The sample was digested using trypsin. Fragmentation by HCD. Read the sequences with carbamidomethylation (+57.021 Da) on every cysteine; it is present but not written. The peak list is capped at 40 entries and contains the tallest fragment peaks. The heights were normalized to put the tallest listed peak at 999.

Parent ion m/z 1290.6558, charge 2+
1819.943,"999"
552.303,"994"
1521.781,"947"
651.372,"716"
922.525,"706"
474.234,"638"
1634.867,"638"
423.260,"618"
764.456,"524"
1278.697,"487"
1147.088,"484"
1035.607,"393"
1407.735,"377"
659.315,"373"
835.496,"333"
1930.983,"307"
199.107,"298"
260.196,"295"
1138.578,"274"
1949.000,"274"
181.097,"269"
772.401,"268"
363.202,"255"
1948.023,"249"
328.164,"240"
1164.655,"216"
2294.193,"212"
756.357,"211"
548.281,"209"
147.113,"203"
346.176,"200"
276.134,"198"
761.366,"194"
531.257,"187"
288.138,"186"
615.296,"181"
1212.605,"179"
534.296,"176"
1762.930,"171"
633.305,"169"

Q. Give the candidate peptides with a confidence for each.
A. GVMPTFQGQLNENELSALVEYIK
Confidence: 99%

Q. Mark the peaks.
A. y1 = 147.113, internal PT-H2O = 181.097, internal PT = 199.107, y2 = 260.196, internal FQ = 276.134, b3 = 288.138, internal PTF-H2O = 328.164, internal PTF = 346.176, y3 = 423.260, internal PTFQ = 474.234, internal PTFQG = 531.257, y4-H2O = 534.296, y4 = 552.303, b6-H2O = 615.296, b6 = 633.305, y5 = 651.372, internal PTFQGQ = 659.315, b7 = 761.366, y6 = 764.456, y7 = 835.496, y8 = 922.525, y9 = 1035.607, y20-NH3++ = 1138.578, y20++ = 1147.088, y10 = 1164.655, y21++ = 1212.605, y11 = 1278.697, y12 = 1407.735, y13 = 1521.781, y14 = 1634.867, y15 = 1762.930, y16 = 1819.943, y17-NH3 = 1930.983

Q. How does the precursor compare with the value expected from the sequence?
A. We calculate m/z 1290.6543, so the error is +1.1 ppm.

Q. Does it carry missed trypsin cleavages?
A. None.